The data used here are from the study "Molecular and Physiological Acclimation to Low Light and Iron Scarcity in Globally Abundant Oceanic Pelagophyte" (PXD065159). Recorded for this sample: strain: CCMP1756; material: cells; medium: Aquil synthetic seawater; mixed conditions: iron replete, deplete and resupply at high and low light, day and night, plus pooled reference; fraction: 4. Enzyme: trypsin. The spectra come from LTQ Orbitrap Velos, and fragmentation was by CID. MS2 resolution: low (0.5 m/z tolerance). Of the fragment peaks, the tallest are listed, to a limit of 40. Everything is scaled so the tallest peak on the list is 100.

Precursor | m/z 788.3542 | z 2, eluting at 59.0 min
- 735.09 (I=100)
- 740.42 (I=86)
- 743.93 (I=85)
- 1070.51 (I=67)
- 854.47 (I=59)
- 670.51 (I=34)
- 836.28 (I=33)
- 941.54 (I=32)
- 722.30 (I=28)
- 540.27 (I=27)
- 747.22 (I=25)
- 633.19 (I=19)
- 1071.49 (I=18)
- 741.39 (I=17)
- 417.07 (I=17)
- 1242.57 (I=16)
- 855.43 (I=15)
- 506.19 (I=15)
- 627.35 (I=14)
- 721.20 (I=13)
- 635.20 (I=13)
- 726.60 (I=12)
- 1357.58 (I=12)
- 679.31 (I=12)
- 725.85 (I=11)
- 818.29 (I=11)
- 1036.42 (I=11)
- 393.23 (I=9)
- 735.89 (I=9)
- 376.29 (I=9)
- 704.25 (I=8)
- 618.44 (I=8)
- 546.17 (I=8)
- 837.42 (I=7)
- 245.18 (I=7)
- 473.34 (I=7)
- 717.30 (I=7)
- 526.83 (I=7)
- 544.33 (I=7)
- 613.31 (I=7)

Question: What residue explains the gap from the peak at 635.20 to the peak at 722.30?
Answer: Difference 87.10, in line with serine (S) (residue mass 87.03).

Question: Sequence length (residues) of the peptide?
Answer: A total of 12 residues.

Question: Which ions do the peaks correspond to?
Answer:
506.19 → y5
635.20 → y6
722.30 → y7
836.28 → y8
1036.42 → y10
393.23 → b1
540.27 → b2
627.35 → b3
740.42 → b4
854.47 → b5
941.54 → b6
1070.51 → b7
1242.57 → b9
1357.58 → b10
704.25 → y7-H2O
818.29 → y8-H2O
741.39 → b4 isotope
855.43 → b5 isotope
1071.49 → b7 isotope

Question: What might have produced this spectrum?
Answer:
#1 [TMT6plex]-YFSINSEGDDEA (confidence 99%)

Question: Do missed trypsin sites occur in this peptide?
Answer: There are none.